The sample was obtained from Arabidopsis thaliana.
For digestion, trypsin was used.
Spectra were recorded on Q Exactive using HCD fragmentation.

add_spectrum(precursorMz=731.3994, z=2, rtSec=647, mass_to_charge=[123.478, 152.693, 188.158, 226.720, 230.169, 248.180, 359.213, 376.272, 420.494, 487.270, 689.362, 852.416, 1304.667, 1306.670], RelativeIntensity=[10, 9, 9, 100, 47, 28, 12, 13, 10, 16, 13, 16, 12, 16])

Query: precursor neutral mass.
Multiplying (m/z − 1.00728) by 2 gives a neutral mass of 1460.784 Da.

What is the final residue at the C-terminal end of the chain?
Lysine, symbol K.

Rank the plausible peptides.
[+229.1629]-EQTTYYAK[+229.1629], probability 0.99

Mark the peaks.
230.169 whole tag, 359.213 b1, 376.272 y1, 487.270 b2, 689.362 b4, 852.416 b5

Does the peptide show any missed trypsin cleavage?
Zero missed sites.

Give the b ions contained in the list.
b1, b2, b4 and b5.

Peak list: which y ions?
y1.

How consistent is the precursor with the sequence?
The error is -5.1 ppm relative to the theoretical m/z of 731.4031.